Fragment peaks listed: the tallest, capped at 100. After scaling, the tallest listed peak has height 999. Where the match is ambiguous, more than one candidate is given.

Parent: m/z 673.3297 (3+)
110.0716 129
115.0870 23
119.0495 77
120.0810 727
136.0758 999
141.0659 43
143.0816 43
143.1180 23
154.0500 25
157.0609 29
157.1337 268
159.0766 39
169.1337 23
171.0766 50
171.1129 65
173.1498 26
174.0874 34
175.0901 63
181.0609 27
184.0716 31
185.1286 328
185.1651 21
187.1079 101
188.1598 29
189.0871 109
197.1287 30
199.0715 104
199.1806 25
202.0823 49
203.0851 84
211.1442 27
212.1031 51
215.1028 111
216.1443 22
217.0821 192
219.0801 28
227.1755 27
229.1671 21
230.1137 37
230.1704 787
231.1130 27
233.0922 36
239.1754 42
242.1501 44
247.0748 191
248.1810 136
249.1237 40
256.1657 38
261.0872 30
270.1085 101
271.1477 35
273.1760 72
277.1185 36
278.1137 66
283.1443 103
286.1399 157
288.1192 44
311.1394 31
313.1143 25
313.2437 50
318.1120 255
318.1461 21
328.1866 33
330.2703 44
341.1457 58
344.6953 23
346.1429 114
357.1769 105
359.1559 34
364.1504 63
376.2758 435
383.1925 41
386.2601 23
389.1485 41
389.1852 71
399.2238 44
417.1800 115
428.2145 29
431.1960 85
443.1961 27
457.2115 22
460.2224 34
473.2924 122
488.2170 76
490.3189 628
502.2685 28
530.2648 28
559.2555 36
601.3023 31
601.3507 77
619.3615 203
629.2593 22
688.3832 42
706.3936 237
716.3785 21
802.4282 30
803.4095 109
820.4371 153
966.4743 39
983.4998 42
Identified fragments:
- 376.2758: y1+ +K(+229.16)
- 490.3189: y2+ +N
- 619.3615: y3+ +E
- 706.3936: y4+ +S
- 820.4371: y5+ +N
- 983.4998: y6+ +Y
- 185.1286: b2+ +IA
- 431.1960: b4+ +MD
- 530.2648: b5+ +V
- 601.3023: b6+ +A
- 473.2924: y2-NH3+
- 601.3507: y3-H2O+
- 688.3832: y4-H2O+
- 344.6953: y4-H2O++
- 802.4282: y5-H2O+
- 803.4095: y5-NH3+
- 966.4743: y6-NH3+
- 157.1337: a2+
- 502.2685: a5+
- 115.0870: internal AA-CO
- 141.0659: internal AS-H2O
- 143.0816: internal AA
- 143.1180: internal VA-CO
- 159.0766: internal AS
- 171.1129: internal VA
- 174.0874: internal NS-CO
- 175.0901: internal AM-CO
- 184.0716: internal NS-H2O
- 187.1079: internal DV-CO
- 189.0871: internal SE-CO
- 199.0715: internal SE-H2O
- 202.0823: internal NS
- 203.0851: internal AM
- 212.1031: internal AAS-H2O
- 215.1028: internal DV
- 217.0821: internal SE
- 219.0801: internal MD-CO
- 230.1137: internal AAS
- 242.1501: internal VAA
- 247.0748: internal MD
- 249.1237: internal EF-CO
- 270.1085: internal ASE-H2O
- 277.1185: internal EF
- 278.1137: internal YN
- 283.1443: internal FY-CO
- 286.1399: internal DVA
- 288.1192: internal ASE
- 311.1394: internal FY
- 318.1120: internal AMD
- 346.1429: internal MDV
- 357.1769: internal DVAA
- 359.1559: internal AASE
- 364.1504: internal SEF
- 417.1800: internal AMDV
- 120.0810: imm. F
- 136.0758: imm. Y
- 230.1704: whole tag
Assignment: IAMDVAASEFYNSENK(+229.16) 99%
PTMs: a TMT 6/10/11-plex tag on K16
Error: +0.4 ppm
Share of listed intensity explained: 83%
Bond coverage: 10 of 15
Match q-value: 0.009
Protein match: Enolase (ENO, Q27727)
Neutral mass: 2016.967 Da
Order not fixed by the main ion series: I1-A2, M3-D4, A7-F10

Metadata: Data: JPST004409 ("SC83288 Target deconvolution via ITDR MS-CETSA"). Organism of origin: Plasmodium falciparum. The proteins were cleaved with trypsin. Peptides were fragmented with HCD and the spectra were recorded on Q Exactive.